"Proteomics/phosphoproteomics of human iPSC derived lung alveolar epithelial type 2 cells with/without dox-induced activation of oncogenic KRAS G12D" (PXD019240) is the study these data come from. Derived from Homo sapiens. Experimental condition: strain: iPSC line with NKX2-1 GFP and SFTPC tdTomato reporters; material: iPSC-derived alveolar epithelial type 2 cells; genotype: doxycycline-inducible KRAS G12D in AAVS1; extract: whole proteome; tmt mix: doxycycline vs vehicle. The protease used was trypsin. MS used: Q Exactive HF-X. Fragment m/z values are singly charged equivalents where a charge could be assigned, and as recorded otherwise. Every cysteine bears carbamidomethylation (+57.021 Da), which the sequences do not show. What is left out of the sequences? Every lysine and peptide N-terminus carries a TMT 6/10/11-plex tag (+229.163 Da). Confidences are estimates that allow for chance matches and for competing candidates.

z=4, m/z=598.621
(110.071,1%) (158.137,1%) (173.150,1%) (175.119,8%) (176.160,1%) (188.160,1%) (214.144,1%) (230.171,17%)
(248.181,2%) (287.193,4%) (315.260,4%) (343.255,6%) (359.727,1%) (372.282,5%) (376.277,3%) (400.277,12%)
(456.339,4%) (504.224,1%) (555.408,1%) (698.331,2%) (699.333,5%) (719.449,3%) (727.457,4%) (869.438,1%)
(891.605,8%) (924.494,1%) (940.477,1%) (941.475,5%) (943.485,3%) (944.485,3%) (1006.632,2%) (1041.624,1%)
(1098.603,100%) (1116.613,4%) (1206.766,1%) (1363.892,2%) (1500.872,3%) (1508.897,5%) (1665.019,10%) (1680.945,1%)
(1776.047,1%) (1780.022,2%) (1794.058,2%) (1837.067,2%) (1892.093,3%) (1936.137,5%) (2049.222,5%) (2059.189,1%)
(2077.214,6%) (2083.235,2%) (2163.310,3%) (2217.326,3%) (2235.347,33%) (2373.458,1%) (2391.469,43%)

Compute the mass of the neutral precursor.
Mass (neutral) 2390.455 Da, computed as (m/z − 1.00728) × 4.

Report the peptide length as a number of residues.
The peptide has 14 residues.

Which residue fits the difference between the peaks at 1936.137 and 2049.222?
The spacing comes out at 113.085. That corresponds to leucine or isoleucine (L/I), residue mass 113.084.

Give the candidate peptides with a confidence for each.
IIVGDATEKDASKK
ID confidence: 99%
Lower-ranked matches: n/a

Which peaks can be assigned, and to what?
2391.469 precursor; 230.171 cleaved tag; 1665.019 y9; 891.605 y4; 343.255 b1; 2049.222 y13; 1936.137 y12; 727.457 b5; 315.260 a1; 456.339 b2; 376.277 y1; 1500.872 b10; 1006.632 y5; 1837.067 y11; 1363.892 y6; 555.408 b3